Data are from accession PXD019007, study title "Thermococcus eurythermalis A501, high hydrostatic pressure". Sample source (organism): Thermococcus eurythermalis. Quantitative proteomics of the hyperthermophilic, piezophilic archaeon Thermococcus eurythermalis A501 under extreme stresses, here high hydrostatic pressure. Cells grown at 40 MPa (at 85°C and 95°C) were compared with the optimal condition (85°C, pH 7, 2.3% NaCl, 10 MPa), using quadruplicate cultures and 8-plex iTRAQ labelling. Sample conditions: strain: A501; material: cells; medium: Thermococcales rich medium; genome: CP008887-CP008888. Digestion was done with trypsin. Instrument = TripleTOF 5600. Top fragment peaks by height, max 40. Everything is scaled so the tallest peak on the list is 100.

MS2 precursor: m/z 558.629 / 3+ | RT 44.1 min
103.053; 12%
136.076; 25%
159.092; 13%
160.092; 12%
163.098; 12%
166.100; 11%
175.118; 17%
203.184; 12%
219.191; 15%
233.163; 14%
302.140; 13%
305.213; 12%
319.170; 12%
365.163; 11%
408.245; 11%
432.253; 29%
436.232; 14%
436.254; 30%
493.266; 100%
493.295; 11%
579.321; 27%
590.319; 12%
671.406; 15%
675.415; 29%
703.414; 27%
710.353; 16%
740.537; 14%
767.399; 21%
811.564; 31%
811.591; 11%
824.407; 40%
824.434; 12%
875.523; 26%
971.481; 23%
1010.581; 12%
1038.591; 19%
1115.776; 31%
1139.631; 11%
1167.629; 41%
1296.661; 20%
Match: [iTRAQ8plex]-MGPIFGGMFLSGR (0.99)
Modified residues: an iTRAQ 8-plex tag on the N-terminus; Bond coverage: 11 of 12; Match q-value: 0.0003; From protein: Thiamine thiazole synthase (thi4, A0A097QVQ3); Measured neutral mass: 1672.865 Da
Labelled peaks:
ion	m/z
y3++	160.092
y1	175.118
cleaved tag	305.213
y3	319.170
y4	432.253
b1	436.254
b2	493.266
y5	579.321
b3	590.319
a4	675.415
b4	703.414
y6	710.353
y7	767.399
y8	824.407
y9	971.481